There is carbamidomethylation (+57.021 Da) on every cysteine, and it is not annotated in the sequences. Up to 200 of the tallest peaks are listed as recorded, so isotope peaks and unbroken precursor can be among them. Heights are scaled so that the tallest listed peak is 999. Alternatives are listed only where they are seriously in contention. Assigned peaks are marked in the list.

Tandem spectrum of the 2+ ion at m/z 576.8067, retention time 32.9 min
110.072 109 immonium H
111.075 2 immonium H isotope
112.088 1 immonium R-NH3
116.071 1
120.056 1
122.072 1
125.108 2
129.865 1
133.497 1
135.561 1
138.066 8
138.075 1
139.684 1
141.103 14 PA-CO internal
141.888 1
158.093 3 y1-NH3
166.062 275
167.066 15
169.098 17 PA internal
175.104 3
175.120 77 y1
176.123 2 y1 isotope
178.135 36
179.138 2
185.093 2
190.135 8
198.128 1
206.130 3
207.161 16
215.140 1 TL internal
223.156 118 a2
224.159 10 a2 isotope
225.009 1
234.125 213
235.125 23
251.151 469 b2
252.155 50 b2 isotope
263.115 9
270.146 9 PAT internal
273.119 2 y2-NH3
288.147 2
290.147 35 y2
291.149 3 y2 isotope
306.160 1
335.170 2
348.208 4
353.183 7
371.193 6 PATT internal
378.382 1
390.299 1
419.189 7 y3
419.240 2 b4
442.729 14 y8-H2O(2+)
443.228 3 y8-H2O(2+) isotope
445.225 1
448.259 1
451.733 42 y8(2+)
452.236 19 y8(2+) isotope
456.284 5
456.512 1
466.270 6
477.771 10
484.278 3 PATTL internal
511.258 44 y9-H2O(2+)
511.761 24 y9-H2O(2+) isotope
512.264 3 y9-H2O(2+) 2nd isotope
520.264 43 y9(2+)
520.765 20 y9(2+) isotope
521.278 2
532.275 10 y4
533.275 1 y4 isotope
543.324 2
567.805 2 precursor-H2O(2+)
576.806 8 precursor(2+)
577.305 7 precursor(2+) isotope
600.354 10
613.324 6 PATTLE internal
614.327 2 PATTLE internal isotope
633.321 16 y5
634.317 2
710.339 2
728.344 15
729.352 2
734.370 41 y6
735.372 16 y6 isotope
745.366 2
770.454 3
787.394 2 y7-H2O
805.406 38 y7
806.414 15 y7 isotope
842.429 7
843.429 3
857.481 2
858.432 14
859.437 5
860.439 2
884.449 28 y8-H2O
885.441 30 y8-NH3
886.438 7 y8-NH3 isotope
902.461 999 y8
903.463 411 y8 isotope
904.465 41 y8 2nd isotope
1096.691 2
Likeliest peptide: IHPATTLEDR
Reliability: 99%
Modifications: none
Formula: C49H81N15O17
Calculated monoisotopic mass: 1151.5935 Da
Explained intensity: 79%
Protein match: Protein Smaug homolog 2 (SAMD4B, Q5PRF9)
Protein positions: 131-140
Species: Homo sapiens
Precursor neutral mass: 1151.599 Da
Residues whose order the peaks leave open: none

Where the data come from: The sample analysed here came from Homo sapiens. Fragmentation by HCD.